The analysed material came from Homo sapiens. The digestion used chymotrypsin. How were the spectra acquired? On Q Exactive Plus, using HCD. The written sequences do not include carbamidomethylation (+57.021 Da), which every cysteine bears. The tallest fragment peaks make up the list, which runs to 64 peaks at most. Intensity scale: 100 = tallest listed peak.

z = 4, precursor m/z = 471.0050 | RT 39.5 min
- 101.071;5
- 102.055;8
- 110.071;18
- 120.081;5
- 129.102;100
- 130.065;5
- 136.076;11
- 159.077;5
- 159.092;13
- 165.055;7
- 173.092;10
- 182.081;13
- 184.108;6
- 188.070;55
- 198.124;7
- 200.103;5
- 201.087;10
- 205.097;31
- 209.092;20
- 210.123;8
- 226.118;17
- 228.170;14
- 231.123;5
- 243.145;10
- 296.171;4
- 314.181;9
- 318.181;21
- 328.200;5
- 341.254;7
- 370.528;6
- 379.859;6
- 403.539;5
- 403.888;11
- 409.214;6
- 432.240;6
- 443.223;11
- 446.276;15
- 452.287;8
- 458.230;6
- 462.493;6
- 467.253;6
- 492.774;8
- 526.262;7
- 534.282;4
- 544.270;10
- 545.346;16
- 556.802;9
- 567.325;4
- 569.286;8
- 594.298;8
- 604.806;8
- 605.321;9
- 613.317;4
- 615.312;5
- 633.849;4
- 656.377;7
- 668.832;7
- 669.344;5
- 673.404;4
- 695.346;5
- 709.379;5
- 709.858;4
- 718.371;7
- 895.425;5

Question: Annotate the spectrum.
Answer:
  205.097 y1+
  318.181 y2+
  446.276 y3+
  545.346 y4+
  673.404 y5+
  534.282 y9++
  633.849 y11++
  243.145 b2+
  314.181 b3+
  443.223 b4+
  544.270 b5+
  615.312 b6+
  569.286 b11++
  379.859 b11+++
  604.806 b12++
  403.539 b12+++
  668.832 b13++
  718.371 b14++
  656.377 y5-NH3+
  226.118 b2-NH3+
  296.171 b3-H2O+
  526.262 b5-H2O+
  467.253 b9-H2O++
  709.858 b14-NH3++
  341.254 int(VKI)
  101.071 imm Q
  102.055 imm E
  110.071 imm H
  159.092 imm W

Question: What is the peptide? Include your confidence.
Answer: NKAETAAKHGEAQVKIW 99%

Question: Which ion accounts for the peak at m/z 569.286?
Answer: m/z: 569.286 | Ion: b11++ | Description: the first 11 residues (NKAETAAKHGE), charge 2+

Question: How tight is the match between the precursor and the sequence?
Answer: Taking 471.0049 as the calculated m/z, the error equals +0.2 ppm.